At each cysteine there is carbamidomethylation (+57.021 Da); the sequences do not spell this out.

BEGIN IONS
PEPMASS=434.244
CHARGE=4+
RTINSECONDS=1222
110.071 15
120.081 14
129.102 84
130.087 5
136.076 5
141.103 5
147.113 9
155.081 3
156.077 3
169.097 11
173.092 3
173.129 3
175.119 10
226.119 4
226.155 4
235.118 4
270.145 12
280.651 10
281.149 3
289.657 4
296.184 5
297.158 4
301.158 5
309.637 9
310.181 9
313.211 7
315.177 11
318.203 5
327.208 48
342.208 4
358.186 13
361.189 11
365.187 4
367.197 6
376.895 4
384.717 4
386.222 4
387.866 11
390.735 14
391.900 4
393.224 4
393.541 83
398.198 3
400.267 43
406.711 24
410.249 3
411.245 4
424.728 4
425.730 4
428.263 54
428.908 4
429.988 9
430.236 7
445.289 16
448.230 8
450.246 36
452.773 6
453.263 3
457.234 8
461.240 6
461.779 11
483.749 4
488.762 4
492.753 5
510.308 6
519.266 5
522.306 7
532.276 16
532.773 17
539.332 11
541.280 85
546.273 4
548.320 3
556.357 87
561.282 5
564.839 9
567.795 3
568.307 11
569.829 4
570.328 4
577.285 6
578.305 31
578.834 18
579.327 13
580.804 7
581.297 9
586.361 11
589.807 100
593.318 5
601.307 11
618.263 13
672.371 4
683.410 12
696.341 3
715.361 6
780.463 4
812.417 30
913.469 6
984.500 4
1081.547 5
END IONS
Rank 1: RASLKPPATPHQGAFR
Chance of being right: 99%
Mods: none; Matched intensity: 73%; Cleavages seen: 12 of 15; Observed mass: 1732.947 Da
Ion assignments: 110.071 (Imm-H) | 120.081 (Imm-F) | 141.103 (internal PA-CO) | 155.081 (internal AT-H2O) | 169.097 (internal PA) | 173.092 (internal AT) | 175.119 (y1) | 226.155 (internal KP) | 235.118 (internal PH) | 270.145 (internal PAT) | 289.657 (y5^2+) | 315.177 (b3) | 318.203 (b6-H2O^2+) | 327.208 (b6^2+) | 358.186 (y6^2+) | 361.189 (y10^3+) | 367.197 (internal PPAT) | 386.222 (b11^3+) | 393.224 (y3) | 393.541 (y11^3+) | 398.198 (y7-NH3^2+) | 400.267 (a4) | 406.711 (y7^2+) | 410.249 (b4-H2O) | 428.263 (b4) | 428.908 (b12^3+) | 429.988 (parent-NH3^4+) | 430.236 (parent-NH3^4+ isotope) | 448.230 (y8-H2O^2+) | 450.246 (y4) | 452.773 (b9-H2O^2+) | 453.263 (b9-NH3^2+) | 457.234 (y8^2+) | 461.779 (b9^2+) | 483.749 (y9-H2O^2+) | 492.753 (y9^2+) | 510.308 (b10^2+) | 532.276 (y10-H2O^2+) | 532.773 (y10-NH3^2+) | 539.332 (b5-NH3) | 541.280 (y10^2+) | 556.357 (b5) | 561.282 (y5-NH3) | 569.829 (b11-H2O^2+) | 570.328 (b11-NH3^2+) | 578.305 (y5) | 578.834 (b11^2+) | 580.804 (y11-H2O^2+) | 581.297 (y11-NH3^2+) | 589.807 (y11^2+) | 601.307 (internal PPATPH) | 715.361 (y6) | 812.417 (y7) | 913.469 (y8) | 984.500 (y9) | 1081.547 (y10)

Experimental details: Experimental condition: run type: standard. The fragmentation method was HCD. The peptides are synthetic standards.